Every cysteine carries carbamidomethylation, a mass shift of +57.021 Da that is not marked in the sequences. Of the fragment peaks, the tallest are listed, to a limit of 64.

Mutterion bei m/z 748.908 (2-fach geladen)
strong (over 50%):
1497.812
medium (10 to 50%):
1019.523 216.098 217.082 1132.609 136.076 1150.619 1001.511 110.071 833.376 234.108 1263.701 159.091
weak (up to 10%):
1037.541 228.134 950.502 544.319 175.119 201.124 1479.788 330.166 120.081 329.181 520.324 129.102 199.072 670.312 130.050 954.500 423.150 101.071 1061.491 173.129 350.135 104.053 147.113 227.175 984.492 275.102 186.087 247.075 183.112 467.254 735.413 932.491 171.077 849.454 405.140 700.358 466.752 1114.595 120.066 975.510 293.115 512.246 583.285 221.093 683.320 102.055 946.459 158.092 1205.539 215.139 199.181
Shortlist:
#1 VGLLHSQNTSLINT (prob. 0.50)
#2 VGLLHSQNTSLLNT (prob. 0.50)
The sequence fits with Ile and with Leu.
Measured neutral mass: 1495.801 Da
Ion assignments, taking the likeliest candidate: [(101.071, "imm. Q"), (102.055, "y(1)-H2O"), (110.071, "imm. H"), (120.066, "y(1)"), (129.102, "a(2)"), (173.129, "int. SL-CO"), (183.112, "int. SL-H2O"), (199.181, "int. LL-CO"), (201.124, "int. SL"), (216.098, "y(2)-H2O"), (217.082, "y(2)-NH3"), (227.175, "int. LL"), (228.134, "int. IN"), (234.108, "y(2)"), (329.181, "y(3)-H2O"), (330.166, "y(3)-NH3"), (466.752, "b(9)-H2O^2+"), (467.254, "b(9)-H2O^2+ M+1"), (520.324, "b(5)"), (735.413, "b(7)"), (849.454, "b(8)"), (932.491, "b(9)-H2O"), (950.502, "b(9)"), (1019.523, "b(10)-H2O"), (1037.541, "b(10)"), (1132.609, "b(11)-H2O"), (1150.619, "b(11)"), (1263.701, "b(12)")]

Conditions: The sample derives from Danio rerio. Experimental condition: material: larval heads. Proteolysis was carried out with trypsin. These spectra were measured on Q Exactive. Multiply charged fragments may be listed at their singly charged m/z, since the data were charge-deconvoluted.